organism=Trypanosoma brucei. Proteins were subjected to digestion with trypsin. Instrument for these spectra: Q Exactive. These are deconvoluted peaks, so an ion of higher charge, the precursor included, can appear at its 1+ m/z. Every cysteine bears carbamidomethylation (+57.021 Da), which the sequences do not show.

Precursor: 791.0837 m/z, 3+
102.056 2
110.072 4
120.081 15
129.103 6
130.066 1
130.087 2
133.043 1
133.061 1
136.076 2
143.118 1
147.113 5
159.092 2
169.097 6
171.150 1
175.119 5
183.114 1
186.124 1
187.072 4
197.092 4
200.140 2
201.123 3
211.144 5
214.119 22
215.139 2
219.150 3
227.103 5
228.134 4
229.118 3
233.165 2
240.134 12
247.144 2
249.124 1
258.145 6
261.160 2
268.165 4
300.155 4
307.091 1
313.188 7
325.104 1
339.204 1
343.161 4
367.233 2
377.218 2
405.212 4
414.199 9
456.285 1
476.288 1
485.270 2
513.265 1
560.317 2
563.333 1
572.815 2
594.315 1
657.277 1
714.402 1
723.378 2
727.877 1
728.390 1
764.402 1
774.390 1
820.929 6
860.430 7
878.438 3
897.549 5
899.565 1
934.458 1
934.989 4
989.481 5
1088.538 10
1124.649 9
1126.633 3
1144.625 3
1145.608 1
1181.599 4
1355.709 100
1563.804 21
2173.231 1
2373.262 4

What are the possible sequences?
- GSLFVNIDAVPAVVEHYAQSVR, 0.99

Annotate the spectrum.
102.056 (imm(E)), 110.072 (imm(H)), 120.081 (imm(F)), 136.076 (imm(Y)), 169.097 (internal-PA), 175.119 (y1), 183.114 (internal-SL-H2O), 186.124 (internal-VN-CO), 187.072 (internal-DA), 200.140 (internal-NI-CO), 201.123 (internal-SL), 214.119 (internal-VN), 219.150 (internal-FV-CO), 228.134 (internal-NI), 229.118 (internal-ID), 233.165 (internal-LF-CO), 240.134 (b3-H2O), 247.144 (internal-FV), 258.145 (b3), 261.160 (internal-LF), 268.165 (internal-AVP), 300.155 (internal-IDA), 339.204 (internal-AVPA), 343.161 (internal-NID), 367.233 (internal-VPAV), 377.218 (a4), 405.212 (b4), 414.199 (internal-NIDA), 560.317 (y5), 594.315 (y10^2+), 723.378 (y6), 820.929 (y15^2+), 860.430 (y7), 989.481 (y8), 1088.538 (y9), 1355.709 (y12)

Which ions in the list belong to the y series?
y1, y5, y6, y7, y8, y9, y10, y12 and y15.

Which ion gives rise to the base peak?
m/z 1355.709 = y12; the last 12 residues (PAVVEHYAQSVR), charge 1+.